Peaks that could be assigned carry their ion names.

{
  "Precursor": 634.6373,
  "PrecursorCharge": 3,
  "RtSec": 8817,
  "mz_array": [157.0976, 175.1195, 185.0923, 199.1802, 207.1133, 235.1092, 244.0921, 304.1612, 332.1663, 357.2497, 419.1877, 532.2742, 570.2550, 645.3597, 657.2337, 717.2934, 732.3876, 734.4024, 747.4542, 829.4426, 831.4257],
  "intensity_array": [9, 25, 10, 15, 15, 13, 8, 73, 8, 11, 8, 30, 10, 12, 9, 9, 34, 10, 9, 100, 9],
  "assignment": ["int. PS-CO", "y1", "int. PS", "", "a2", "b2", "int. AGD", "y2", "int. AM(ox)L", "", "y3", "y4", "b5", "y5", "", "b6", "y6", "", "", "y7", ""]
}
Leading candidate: YATYAM(ox)LAGDPSILDER (firm, 99%)
Formula: C83H128N20O29S
Theoretical neutral mass: 1900.8877 Da
Mass error: +1.3 ppm
Cleavages seen: 10 of 16
Observed mass: 1900.890 Da
Residues whose order the peaks leave open: Y1-A2, T3-A5, L7-D10

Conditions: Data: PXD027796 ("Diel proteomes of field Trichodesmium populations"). The sample: organism: Trichodesmium; material: colonies of mixed morphology; setting: open ocean surface, subtropical Atlantic; extract: SDS protein extract, tryptic digest. The protease here was trypsin. Run on Q Exactive HF.